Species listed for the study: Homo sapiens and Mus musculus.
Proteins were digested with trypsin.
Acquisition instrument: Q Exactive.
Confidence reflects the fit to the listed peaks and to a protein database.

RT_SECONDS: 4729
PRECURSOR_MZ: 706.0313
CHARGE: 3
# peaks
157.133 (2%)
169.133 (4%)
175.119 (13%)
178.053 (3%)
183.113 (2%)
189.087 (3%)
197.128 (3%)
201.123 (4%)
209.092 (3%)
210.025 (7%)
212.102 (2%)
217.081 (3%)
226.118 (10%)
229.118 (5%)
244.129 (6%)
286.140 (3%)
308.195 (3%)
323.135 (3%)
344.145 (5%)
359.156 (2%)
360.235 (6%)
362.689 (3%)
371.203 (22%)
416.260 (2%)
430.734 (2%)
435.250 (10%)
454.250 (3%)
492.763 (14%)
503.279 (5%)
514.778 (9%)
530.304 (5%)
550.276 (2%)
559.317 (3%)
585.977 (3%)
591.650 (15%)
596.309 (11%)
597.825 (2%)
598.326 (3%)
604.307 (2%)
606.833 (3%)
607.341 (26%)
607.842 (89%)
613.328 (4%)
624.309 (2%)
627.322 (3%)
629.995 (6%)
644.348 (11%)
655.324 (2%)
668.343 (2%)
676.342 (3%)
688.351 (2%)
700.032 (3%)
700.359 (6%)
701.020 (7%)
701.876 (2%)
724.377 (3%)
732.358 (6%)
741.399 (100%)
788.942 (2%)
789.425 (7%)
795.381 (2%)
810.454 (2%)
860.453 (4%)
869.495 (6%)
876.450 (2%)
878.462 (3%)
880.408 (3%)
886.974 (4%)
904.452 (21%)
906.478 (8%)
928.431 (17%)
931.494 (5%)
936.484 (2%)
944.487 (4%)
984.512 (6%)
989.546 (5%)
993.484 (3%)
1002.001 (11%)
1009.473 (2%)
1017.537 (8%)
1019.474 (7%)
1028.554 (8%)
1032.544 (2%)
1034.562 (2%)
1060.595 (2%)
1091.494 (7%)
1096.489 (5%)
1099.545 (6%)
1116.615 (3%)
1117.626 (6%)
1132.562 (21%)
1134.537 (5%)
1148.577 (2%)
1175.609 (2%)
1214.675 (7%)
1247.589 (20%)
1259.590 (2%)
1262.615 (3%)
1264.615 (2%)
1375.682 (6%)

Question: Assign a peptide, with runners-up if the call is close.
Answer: IDDLRYQIDDKPNNQIR
ID confidence: firm

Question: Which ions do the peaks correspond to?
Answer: y1+ = 175.119; y3+ = 416.260; y4+ = 530.304; y5+ = 644.348; y6+ = 741.399; y6++ = 371.203; y7+ = 869.495; y7++ = 435.250; y8+ = 984.512; y8++ = 492.763; y9+ = 1099.545; y9++ = 550.276; y14++ = 886.974; y14+++ = 591.650; y15++ = 944.487; y15+++ = 629.995; y16++ = 1002.001; b2+ = 229.118; b3+ = 344.145; b5+ = 613.328; b7+ = 904.452; b8+ = 1017.537; b9+ = 1132.562; b10+ = 1247.589; b11+ = 1375.682; b11++ = 688.351; y5-NH3+ = 627.322; y6-NH3+ = 724.377; y6-NH3++ = 362.689; y14-NH3++ = 878.462; y16-NH3++ = 993.484; b5-NH3+ = 596.309; a2+ = 201.123; a8+ = 989.546; prec-H2O+++ = 700.032; prec-NH3+++ = 700.359; int PN = 212.102; int DK = 244.129; int DDK = 359.156
Probable co-eluting peptide: IRMEPWDYPAKQEDKGR, charge 3, m/z 707.02; its peaks: y3+ = 360.235; y5+ = 604.307; y6+ = 732.358; y7+ = 860.453; b7+ = 928.431; y8+ = 931.494; b8+ = 1091.494; b10+ = 1259.590